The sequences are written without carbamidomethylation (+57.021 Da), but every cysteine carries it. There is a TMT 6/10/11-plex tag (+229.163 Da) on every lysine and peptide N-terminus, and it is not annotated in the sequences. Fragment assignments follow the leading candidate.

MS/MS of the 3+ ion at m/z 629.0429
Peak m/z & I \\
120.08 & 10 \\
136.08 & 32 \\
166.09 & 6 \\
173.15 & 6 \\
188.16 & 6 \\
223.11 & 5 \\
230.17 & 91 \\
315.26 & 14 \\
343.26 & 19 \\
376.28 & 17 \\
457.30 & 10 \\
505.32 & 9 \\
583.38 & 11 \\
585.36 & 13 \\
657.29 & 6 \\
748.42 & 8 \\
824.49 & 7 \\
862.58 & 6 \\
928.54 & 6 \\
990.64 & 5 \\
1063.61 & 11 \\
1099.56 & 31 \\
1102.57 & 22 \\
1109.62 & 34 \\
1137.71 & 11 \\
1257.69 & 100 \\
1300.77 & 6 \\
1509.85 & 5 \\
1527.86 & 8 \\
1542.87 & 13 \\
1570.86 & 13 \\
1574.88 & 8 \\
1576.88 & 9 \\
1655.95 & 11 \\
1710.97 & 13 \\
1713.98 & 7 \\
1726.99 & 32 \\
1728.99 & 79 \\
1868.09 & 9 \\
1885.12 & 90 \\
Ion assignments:
y1: 376.28
y2: 505.32
y3: 862.58
y4: 990.64
y5: 1137.71
y6: 1300.77
y8: 1542.87
b1: 343.26
b2: 457.30
b3: 585.36
b4: 748.42
b8: 1509.85
a1: 315.26
precursor: 1885.12
Imm-F: 120.08
Imm-Y: 136.08
cleaved tag: 230.17
Likeliest peptide: LNQYFQKEK
Certainty: 99%
Monoisotopic mass: 1884.1078 Da; Mass error: -0.5 ppm; Intensity explained: 45%; Backbone bonds with an ion: 8 of 8; Protein match: ATP-dependent RNA helicase A (DHX9, Q08211); Residues: 185-193; Organism: Homo sapiens; Neutral mass: 1884.107 Da; Residues whose order the peaks leave open: none

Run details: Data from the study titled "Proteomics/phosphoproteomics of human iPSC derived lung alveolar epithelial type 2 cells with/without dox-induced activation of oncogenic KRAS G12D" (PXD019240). Sample from Homo sapiens. Sample conditions: strain: iPSC line with NKX2-1 GFP and SFTPC tdTomato reporters; material: iPSC-derived alveolar epithelial type 2 cells; genotype: doxycycline-inducible KRAS G12D in AAVS1; extract: whole proteome; tmt mix: doxycycline vs vehicle. Digested with trypsin. Data acquired on Q Exactive HF-X. Charge deconvolution was applied to those fragments whose charge was readable.